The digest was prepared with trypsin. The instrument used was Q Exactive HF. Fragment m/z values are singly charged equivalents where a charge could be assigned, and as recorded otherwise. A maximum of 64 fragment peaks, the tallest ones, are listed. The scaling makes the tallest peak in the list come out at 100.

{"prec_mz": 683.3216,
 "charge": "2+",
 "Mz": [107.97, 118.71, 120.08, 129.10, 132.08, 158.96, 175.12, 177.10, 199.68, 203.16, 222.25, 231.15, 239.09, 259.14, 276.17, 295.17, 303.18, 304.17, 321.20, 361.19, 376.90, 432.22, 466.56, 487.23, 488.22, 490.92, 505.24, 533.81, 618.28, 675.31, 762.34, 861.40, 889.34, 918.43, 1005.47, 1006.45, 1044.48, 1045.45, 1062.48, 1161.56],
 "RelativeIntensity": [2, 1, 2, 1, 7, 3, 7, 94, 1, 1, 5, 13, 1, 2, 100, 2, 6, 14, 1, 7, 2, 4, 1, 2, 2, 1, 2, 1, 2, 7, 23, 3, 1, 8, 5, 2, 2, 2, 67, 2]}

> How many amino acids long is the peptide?
14 residues.

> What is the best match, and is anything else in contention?
[Carbamidomethyl]-FVGSGVSGGEEGAR - 85% / anything else - 15%

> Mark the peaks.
{"y(1)": 175.12, "y(3)": 303.18, "y(4)": 432.22, "y(6)": 618.28, "y(7)": 675.31, "y(8)": 762.34, "y(9)": 861.40, "y(10)": 918.43, "y(11)": 1005.47, "y(12)": 1062.48, "y(13)": 1161.56, "b(2)": 304.17, "b(3)": 361.19, "b(5)": 505.24, "y(12)-H2O": 1044.48, "b(5)-H2O": 487.23, "b(11)-H2O": 1045.45, "a(1)": 177.10, "a(2)": 276.17, "imm F": 120.08}

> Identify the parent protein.
6-phosphogluconate dehydrogenase, decarboxylating (VDGE_04413, A0A444S3I9), residues 153 to 166 (not unique: other genes encoding it, 1).

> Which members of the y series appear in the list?
y1, y3, y4, y6, y7, y8, y9, y10, y11, y12 and y13.